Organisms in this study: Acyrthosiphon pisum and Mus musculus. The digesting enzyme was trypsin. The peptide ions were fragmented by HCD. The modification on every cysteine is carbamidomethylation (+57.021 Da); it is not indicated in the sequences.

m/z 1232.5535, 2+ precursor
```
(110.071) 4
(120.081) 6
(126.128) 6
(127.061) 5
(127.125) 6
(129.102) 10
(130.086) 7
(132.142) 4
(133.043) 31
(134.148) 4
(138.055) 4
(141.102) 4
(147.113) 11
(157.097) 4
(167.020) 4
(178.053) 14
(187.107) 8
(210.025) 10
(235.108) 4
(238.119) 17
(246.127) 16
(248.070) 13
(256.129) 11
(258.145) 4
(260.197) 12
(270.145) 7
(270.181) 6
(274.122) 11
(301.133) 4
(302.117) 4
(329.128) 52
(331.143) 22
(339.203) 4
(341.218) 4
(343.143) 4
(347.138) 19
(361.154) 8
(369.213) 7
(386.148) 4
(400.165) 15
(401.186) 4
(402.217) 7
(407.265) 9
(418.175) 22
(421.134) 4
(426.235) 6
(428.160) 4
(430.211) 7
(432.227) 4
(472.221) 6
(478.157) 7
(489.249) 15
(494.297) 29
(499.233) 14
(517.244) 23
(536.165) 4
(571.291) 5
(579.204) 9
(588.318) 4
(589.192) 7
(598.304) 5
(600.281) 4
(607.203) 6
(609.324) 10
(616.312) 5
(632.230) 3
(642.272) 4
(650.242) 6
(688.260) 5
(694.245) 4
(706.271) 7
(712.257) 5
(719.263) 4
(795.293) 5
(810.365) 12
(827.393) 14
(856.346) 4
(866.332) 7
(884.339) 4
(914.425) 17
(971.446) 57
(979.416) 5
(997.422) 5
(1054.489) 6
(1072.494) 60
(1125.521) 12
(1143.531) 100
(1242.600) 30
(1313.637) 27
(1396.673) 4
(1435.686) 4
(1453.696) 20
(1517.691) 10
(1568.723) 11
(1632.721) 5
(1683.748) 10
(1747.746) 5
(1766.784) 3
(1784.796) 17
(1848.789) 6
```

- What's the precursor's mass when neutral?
  Computed: 2463.092 Da. Method: (m/z − 1.00728) × 2.

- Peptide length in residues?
  23 amino acid residues.

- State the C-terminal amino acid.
  It is lysine (K).

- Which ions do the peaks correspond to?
  120.081,F immonium
129.102,y1-H2O
130.086,y1-NH3
133.043,C(cam) immonium
147.113,y1
157.097,internal GV
187.107,b2
235.108,internal SF
246.127,internal CL-CO
248.070,internal SC
258.145,internal GVT
260.197,y2
270.181,internal LGV
274.122,internal CL
329.128,b3-H2O
331.143,internal CLG
343.143,internal SCL-H2O
347.138,b3
361.154,internal SCL
407.265,y3
418.175,internal SCLG
421.134,internal SW[Dioxidation]D
430.211,internal CLGV
478.157,internal GSW[Dioxidation]D
489.249,a5
494.297,y4
499.233,b5-H2O
517.244,b5
588.318,a6
598.304,b6-H2O
609.324,y5
616.312,b6
810.365,y6-NH3
827.393,y6
914.425,y7
971.446,y8
1054.489,y9-H2O
1072.494,y9
1125.521,y10-H2O
1143.531,y10
1242.600,y11
1313.637,y12
1396.673,y13-CH4SO
1453.696,y14-CH4SO
1517.691,y14
1568.723,y15-CH4SO
1632.721,y15
1683.748,y16-CH4SO
1747.746,y16
1784.796,y17-CH4SO
1848.789,y17

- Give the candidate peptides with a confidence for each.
  1) VSCLGVTDDGM[Oxidation]AVATGSW[Dioxidation]DSFLK - strong